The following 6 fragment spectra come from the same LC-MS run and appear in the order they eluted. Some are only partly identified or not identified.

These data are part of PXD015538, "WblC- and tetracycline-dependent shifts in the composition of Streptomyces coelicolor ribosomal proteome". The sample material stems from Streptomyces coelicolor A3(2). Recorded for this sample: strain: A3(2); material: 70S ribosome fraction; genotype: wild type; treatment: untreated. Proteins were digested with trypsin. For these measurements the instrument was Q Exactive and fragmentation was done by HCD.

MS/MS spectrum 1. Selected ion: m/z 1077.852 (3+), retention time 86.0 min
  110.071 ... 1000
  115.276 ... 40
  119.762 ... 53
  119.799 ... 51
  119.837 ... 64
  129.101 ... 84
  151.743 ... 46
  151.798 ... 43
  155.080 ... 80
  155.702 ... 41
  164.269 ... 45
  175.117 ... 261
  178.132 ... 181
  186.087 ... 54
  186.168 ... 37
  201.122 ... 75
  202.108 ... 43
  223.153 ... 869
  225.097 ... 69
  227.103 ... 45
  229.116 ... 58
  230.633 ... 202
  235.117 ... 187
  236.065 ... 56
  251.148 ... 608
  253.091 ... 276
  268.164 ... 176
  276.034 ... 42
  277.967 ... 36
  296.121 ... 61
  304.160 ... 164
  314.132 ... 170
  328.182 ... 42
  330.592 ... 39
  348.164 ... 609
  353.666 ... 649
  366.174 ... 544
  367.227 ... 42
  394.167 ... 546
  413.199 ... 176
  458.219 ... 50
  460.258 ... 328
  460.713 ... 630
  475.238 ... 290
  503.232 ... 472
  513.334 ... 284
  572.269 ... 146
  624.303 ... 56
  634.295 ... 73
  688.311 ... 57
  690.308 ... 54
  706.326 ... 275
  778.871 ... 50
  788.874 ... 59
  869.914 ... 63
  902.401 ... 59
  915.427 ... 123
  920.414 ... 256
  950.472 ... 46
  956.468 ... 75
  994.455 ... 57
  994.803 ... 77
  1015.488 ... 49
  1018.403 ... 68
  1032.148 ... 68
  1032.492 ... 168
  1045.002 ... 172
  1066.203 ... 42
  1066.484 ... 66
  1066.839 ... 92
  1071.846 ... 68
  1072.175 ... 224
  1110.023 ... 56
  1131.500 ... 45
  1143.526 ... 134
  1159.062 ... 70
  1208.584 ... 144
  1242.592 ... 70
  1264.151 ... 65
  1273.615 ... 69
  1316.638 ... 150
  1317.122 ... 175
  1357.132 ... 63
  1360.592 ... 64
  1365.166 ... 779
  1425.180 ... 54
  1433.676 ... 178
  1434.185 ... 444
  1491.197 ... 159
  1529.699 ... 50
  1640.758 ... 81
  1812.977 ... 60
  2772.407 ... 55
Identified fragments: 110.071: imm H | 175.117: y1 | 186.087: int GQ | 201.122: int VT | 223.153: a2 | 225.097: int DH-CO | 229.116: int ID | 230.633: y3++ | 235.117: int HP | 251.148: b2 | 253.091: int DH | 296.121: int PSE-H2O | 304.160: y2 | 314.132: int PSE | 328.182: int EVV | 348.164: b3-H2O | 353.666: y5++ | 366.174: b3 | 413.199: int PSEV | 458.219: b8++ | 460.258: y3 | 460.713: y7++ | 475.238: a4 | 503.232: b4 | 572.269: b10++ | 624.303: y10++ | 688.311: y5-H2O | 706.326: y5 | 778.871: b14++ | 788.874: y13++ | 869.914: b16-H2O++ | 902.401: y7-H2O | 915.427: b8 | 920.414: y7 | 1018.403: y8-NH3 | 1045.002: y18++ | 1071.846: parent-H2O+++ | 1072.175: parent-NH3+++ | 1131.500: y9-NH3 | 1143.526: b10 | 1159.062: y20++ | 1208.584: y21++ | 1242.592: b11 | 1316.638: y23++ | 1365.166: y24++ | 1425.180: y25-NH3++ | 1433.676: y25++ | 1434.185: y25++ isotope | 1491.197: y26++
Proposed peptide: HIDHPSEVVEVGQEVTVEVLDVDMDRER
Reliability: 99%
Explained intensity: 76%
Taxon: Streptomyces coelicolor
Order taken from the database: H1-I2, S6-E7, V9-E10, G12-E14, T16-E18, V19-D21, V22-D23, M24-D25

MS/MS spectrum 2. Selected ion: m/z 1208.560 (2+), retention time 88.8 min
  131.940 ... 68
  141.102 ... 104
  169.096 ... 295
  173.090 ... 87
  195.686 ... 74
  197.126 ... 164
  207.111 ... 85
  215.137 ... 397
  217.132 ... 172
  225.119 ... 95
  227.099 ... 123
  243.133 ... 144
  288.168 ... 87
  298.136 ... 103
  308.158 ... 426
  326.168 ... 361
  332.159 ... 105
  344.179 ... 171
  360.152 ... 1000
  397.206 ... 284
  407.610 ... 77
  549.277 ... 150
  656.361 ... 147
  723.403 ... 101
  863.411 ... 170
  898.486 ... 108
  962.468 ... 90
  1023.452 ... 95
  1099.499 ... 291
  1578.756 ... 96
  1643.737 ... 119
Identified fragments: 215.137: a2 | 225.119: b2-H2O | 243.133: b2 | 326.168: b3-H2O | 332.159: int PAY | 344.179: b3 | 397.206: b4-H2O | 549.277: y4 | 863.411: y7 | 898.486: y8-CH4SO
Proposed peptide: EITAPFDPAYAYDVGAWNIM[Oxidation]R
Reliability: 60%

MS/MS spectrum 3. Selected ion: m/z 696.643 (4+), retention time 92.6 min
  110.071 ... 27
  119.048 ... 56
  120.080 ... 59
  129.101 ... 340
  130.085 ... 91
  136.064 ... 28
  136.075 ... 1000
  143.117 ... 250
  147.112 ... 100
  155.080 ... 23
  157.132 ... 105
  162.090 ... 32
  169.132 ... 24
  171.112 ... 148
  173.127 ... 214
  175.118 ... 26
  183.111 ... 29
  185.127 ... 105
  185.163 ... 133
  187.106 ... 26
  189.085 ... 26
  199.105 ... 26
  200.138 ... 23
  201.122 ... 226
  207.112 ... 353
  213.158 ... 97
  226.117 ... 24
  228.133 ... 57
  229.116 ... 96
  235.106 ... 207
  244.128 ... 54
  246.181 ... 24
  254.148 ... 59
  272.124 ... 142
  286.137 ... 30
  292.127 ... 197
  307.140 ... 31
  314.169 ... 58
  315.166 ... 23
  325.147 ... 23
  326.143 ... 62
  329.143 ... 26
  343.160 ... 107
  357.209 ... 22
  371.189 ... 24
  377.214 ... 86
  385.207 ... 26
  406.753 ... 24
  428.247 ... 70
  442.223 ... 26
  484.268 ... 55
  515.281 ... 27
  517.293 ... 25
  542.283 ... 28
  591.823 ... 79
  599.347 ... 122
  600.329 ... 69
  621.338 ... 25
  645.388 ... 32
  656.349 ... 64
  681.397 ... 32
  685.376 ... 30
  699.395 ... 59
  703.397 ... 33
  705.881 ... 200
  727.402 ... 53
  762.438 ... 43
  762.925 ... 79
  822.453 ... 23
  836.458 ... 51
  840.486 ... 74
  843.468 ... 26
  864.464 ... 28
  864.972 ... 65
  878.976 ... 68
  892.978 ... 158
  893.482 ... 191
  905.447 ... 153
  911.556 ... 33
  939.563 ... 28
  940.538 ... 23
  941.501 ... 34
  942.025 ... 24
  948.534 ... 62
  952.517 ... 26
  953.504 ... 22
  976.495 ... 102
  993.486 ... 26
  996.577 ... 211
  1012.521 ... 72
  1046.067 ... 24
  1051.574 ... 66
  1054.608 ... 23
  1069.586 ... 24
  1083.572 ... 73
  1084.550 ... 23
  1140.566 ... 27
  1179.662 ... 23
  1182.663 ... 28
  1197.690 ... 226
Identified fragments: 129.101: y1-H2O | 130.085: y1-NH3 | 136.075: imm Y | 147.112: y1 | 173.127: y3++ | 207.112: a2 | 228.133: int GIG | 235.106: b2 | 246.181: y2 | 272.124: int GDV | 286.137: int IGD | 292.127: b3 | 314.169: int DVV | 315.166: int KDA | 326.143: int PGGN | 343.160: int GIGD | 371.189: int GDVV | 385.207: int IGDV | 428.247: int KDAI | 517.293: y5 | 599.347: y12++ | 645.388: y6 | 941.501: b10-H2O | 948.534: y19++ | 1054.608: y21++ | 1179.662: y12-H2O | 1197.690: y12
Proposed peptide: YAGIGDVIVATVKDAIPGGNVKKGDVVK
Reliability: 90%
Explained intensity: 45%
Taxon: Streptomyces coelicolor
Order taken from the database: Y1-A2, I4-V7, I8-V9, A10-I16, P17-K22, G24-D25

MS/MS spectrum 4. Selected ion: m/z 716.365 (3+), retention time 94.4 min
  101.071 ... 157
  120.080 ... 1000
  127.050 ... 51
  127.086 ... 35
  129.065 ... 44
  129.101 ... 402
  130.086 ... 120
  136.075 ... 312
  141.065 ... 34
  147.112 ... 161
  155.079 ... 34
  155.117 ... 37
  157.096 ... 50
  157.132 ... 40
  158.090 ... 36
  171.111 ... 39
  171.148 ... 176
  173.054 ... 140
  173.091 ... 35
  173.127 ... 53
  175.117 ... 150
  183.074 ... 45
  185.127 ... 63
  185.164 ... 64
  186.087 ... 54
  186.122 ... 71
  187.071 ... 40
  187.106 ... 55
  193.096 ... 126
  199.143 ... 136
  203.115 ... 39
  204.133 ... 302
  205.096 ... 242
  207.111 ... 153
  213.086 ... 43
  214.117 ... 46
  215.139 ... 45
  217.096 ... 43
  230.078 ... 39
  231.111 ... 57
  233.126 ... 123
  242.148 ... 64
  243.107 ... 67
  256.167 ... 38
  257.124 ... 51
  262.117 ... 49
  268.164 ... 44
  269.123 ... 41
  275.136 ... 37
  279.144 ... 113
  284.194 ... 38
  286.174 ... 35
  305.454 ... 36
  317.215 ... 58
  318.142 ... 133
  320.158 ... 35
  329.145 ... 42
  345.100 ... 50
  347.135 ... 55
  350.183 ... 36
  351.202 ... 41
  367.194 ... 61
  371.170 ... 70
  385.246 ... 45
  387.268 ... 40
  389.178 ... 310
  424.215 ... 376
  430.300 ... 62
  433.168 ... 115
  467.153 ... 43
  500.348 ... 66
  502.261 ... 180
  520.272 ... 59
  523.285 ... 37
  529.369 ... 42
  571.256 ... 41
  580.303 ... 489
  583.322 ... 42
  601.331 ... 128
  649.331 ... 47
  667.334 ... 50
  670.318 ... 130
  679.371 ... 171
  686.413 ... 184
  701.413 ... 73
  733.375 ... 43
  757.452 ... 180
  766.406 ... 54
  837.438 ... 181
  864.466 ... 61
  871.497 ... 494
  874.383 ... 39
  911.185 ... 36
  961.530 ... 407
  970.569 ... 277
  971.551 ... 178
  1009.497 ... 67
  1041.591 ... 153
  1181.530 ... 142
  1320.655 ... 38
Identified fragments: 101.071: imm Q | 129.101: y1-H2O | 130.086: y1-NH3 | 136.075: imm Y | 147.112: y1 | 215.139: a2 | 286.174: a3 | 317.215: y3 | 430.300: y4 | 529.369: y5 | 571.256: b5-H2O | 670.318: b6-H2O | 701.413: y7 | 864.466: y8 | 874.383: b8 | 961.530: y9
Proposed peptide: ELAM[Oxidation]QVADALQPYGDVLGLK
Reliability: 85%
Lower-ranked matches: ELAM[Oxidation]QVADALQPYGDVLLGK, probability 5%
These differ by one swap of neighbours.
Explained intensity: 19%
Taxon: Streptomyces coelicolor
Order taken from the database: E1-D8, A9-Q11, G14-D15, G18-L19

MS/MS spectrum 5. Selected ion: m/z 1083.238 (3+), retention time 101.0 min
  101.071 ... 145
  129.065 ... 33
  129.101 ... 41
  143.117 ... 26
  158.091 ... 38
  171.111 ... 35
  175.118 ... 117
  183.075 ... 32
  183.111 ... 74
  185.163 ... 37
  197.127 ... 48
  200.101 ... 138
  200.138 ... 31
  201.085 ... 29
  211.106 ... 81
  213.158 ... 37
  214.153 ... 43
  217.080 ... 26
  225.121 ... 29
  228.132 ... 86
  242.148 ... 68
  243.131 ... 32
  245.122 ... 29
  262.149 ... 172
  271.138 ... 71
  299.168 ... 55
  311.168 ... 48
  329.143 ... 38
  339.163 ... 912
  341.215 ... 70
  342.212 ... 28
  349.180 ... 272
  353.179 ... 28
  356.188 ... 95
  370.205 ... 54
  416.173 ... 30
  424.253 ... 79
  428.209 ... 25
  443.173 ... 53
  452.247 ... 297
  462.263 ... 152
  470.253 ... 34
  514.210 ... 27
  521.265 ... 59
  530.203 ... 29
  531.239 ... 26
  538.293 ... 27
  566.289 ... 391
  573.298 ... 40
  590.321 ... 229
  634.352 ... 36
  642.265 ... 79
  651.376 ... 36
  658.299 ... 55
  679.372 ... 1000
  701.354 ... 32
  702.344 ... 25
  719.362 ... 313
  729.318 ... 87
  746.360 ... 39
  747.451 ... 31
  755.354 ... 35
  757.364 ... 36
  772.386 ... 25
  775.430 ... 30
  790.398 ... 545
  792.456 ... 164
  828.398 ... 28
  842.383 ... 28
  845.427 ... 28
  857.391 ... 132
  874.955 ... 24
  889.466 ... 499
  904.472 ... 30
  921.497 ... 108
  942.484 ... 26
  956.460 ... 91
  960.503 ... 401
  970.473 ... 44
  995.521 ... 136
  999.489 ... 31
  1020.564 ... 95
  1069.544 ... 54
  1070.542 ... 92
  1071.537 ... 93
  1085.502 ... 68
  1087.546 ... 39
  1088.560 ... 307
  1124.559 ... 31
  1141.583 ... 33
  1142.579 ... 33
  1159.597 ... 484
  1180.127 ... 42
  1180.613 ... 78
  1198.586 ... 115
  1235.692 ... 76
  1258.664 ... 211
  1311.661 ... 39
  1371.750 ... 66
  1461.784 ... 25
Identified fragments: 101.071: imm Q | 143.117: int VA-CO | 158.091: y1-NH3 | 171.111: int VA | 175.118: y1 | 183.075: int AE-H2O | 183.111: a2 | 185.163: int LV-CO | 200.101: int AQ | 200.138: int VQ-CO | 201.085: int AE | 211.106: b2 | 213.158: int LV | 214.153: int QL-CO | 217.080: int TD | 225.121: int LE-H2O | 228.132: int VQ | 242.148: int QL | 243.131: int LE | 245.122: y2-NH3 | 262.149: y2 | 271.138: int AQA | 299.168: int VAQ | 311.168: a3 | 329.143: int AEQ | 339.163: b3 | 341.215: int VQL | 349.180: y3 | 356.188: int QLN | 370.205: int VAQA | 416.173: int TDAQ | 424.253: a4 | 428.209: int DAQL | 443.173: int PETD | 452.247: b4 | 462.263: y4 | 470.253: int NILE | 514.210: int PETDA | 538.293: a5 | 566.289: b5 | 573.298: y5-NH3 | 590.321: y5 | 642.265: int PETDAQ | 651.376: a6 | 679.372: b6 | 701.354: y6-H2O | 719.362: y6 | 772.386: y7-H2O | 775.430: b7-NH3 | 790.398: y7 | 792.456: b7 | 874.955: b16++ | 889.466: y8 | 904.472: b8-NH3 | 921.497: b8 | 942.484: y9-H2O | 960.503: y9 | 995.521: b18++ | 1020.564: b9 | 1070.542: y10-H2O | 1071.537: y10-NH3 | 1088.560: y10 | 1141.583: y11-H2O | 1142.579: y11-NH3 | 1159.597: y11 | 1180.127: b22++ | 1235.692: b11 | 1258.664: y12 | 1371.750: y13 | 1461.784: b13
Proposed peptide: [Gln->pyro-Glu]-QVQLNILEVKSPETDAQLVAQAVAEQLSSR
Reliability: 99%
Explained intensity: 87%
Taxon: Streptomyces coelicolor
Order taken from the database: Q1-V2, K10-S11, P12-E13, T14-A16

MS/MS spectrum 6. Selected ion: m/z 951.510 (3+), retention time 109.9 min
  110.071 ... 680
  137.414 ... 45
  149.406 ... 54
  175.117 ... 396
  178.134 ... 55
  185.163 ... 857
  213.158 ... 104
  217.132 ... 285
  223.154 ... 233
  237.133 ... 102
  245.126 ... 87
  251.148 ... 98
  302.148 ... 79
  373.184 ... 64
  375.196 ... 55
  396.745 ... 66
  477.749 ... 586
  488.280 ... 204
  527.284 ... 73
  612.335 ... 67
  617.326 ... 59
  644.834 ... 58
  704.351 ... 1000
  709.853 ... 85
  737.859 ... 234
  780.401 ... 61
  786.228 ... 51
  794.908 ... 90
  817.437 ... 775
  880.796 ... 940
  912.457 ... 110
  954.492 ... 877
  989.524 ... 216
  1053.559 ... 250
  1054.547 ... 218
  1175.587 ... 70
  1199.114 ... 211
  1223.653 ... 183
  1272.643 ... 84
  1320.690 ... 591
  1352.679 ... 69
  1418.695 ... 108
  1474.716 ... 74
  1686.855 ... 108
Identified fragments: 110.071: imm H | 175.117: y1 | 185.163: a2 | 213.158: b2 | 217.132: int PF-CO | 223.154: int HI-CO | 237.133: int VH | 245.126: int PF | 251.148: int HI | 302.148: int PFG | 373.184: int PFGA | 375.196: y3 | 477.749: y8++ | 488.280: y4 | 527.284: y9++ | 612.335: y11++ | 617.326: y5 | 704.351: y6 | 817.437: y7 | 880.796: y24+++ | 954.492: y8 | 1053.559: y9 | 1223.653: y11 | 1320.690: y24++ | 1686.855: b16
Proposed peptide: LVPFGAFVRVDEGIEGLVHISELAER
Reliability: 90%
Explained intensity: 82%
Taxon: Streptomyces coelicolor
Order taken from the database: L1-V2, P3-E15, A24-E25